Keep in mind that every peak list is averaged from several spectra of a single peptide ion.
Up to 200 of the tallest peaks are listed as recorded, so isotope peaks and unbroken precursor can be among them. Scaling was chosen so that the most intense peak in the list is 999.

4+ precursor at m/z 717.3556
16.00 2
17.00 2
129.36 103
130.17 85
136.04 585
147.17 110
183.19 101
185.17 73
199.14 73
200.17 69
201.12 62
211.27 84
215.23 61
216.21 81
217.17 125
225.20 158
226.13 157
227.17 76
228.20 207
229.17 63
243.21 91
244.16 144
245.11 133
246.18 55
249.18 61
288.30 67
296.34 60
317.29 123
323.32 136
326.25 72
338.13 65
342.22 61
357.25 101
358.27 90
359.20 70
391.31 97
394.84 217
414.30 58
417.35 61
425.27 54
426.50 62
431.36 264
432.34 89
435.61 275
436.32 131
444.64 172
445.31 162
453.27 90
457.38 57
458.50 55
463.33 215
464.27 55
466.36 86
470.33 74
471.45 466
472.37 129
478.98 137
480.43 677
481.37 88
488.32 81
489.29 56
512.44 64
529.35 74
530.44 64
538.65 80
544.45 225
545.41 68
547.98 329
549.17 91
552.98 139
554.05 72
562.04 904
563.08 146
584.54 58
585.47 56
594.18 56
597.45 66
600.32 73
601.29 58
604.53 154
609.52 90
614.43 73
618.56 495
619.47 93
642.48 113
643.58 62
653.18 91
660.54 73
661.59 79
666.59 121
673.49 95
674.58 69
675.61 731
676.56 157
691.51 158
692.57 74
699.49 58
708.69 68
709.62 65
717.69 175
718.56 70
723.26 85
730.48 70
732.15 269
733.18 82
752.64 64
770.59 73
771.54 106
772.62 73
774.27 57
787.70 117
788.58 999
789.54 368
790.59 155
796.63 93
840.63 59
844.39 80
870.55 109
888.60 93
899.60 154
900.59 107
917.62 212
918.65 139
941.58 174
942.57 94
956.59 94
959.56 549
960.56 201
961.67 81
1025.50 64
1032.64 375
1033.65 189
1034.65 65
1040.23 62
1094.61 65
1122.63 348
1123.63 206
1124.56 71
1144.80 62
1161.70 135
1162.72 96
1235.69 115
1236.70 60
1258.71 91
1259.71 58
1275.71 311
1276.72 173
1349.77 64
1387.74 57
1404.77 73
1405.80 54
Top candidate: SHTHPLGGTAYLNLENEDEPFLNGIK 99%
Matched intensity: 56% | Bonds covered: 20 of 25 | Order taken from the database: S1-H2, P5-G7, G8-T9, G24-I25
Assignments: 788.58 -> y7, 562.04 -> b11^2+, 675.61 -> b13^2+, 480.43 -> b10^2+, 136.04 -> imm Y, 959.56 -> b10, 618.56 -> b12^2+, 1032.64 -> y9, 789.54 -> y7 13C, 1122.63 -> b11, 1275.71 -> y11, 732.15 -> b14^2+, 431.36 -> y4, 544.45 -> y5, 463.33 -> b4, 917.62 -> y8, 1123.63 -> b11 13C, 960.56 -> b10 13C, 1033.65 -> y9 13C, 941.58 -> b10-18, 1276.72 -> y11 13C, 225.20 -> b2, 691.51 -> y6, 899.60 -> y8-18, 918.65 -> y8 13C, 1161.70 -> y10, 317.29 -> y3, 666.59 -> b13-18^2+, 1235.69 -> b12, 147.17 -> y1, 870.55 -> b9-18, 771.54 -> y7-17, 1162.72 -> y10 13C, 673.49 -> b6 or y6-18, 942.57 -> b10-18 13C, 796.63 -> b15^2+, 888.60 -> b9, 1258.71 -> y11-17, 432.34 -> y4 13C, 216.21 -> y4^2+, 692.57 -> y6 13C, 1404.77 -> y12, 770.59 -> y7-18, 326.25 -> b3, 730.48 -> b7, 545.41 -> y5 13C, 1094.61 -> a11, 1349.77 -> b13, 1040.23 -> b19^2+, 1236.70 -> b12 13C, 414.30 -> y4-17, 1259.71 -> y11-17 13C, 1387.74 -> y12-17, 464.27 -> b4 13C, 1405.80 -> y12 13C

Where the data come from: The sample material stems from Zea mays. Which fragmentation method? HCD. The fragment scans are low resolution (about ±0.5 m/z).